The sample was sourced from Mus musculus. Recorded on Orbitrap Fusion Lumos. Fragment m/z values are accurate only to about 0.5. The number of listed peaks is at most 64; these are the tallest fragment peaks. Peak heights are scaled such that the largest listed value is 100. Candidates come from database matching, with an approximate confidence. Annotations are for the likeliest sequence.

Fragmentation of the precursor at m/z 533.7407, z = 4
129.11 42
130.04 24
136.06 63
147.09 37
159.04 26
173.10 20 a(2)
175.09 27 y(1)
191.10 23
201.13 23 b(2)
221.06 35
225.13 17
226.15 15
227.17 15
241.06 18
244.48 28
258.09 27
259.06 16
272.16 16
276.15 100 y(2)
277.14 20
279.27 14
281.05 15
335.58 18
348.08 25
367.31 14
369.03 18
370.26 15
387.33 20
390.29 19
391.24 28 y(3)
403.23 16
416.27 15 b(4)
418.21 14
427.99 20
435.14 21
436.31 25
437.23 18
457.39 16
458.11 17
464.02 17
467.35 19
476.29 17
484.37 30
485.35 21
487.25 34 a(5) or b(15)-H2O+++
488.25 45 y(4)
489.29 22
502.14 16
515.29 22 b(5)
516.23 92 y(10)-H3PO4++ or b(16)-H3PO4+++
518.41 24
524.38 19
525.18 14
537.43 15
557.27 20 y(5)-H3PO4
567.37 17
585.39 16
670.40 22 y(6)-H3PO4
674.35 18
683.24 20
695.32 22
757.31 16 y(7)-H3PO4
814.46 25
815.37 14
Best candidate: LSQSVHHGASSEGSLS[Phospho]PDTR
Probability: 98%
Mods: phosphorylation on S16
Formula: C83H135N28O36P
Calculated mass: 2130.9331 Da
Neutral mass: 2130.934 Da